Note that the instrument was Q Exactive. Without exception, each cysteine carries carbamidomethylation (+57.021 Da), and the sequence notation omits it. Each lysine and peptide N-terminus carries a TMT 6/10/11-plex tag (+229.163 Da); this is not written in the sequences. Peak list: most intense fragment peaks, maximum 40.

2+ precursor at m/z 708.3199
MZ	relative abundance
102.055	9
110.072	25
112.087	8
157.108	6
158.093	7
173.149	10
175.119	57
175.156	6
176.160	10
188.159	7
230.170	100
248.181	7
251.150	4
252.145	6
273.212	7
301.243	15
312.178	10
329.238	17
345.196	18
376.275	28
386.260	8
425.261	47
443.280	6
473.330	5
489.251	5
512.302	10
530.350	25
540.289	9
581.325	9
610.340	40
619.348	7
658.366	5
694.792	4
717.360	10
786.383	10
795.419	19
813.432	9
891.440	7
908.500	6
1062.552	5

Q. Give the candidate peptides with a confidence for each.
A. VGGS(+79.97)S(+79.97)VDLHR - almost certain

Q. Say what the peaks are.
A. 110.072 = H immonium, 112.087 = R-NH3 immonium, 157.108 = y1-H2O, 158.093 = y1-NH3, 175.119 = y1, 230.170 = tag ion, 301.243 = a1, 312.178 = y2, 329.238 = b1, 386.260 = b2, 425.261 = y3, 443.280 = b3, 512.302 = b4-H3PO4, 540.289 = y4

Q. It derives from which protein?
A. Catenin delta-1 (CTNND1, O60716), residues 265 to 274.

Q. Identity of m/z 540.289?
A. mz=540.289; ion=y4; description=the last 4 residues (DLHR), charge 1+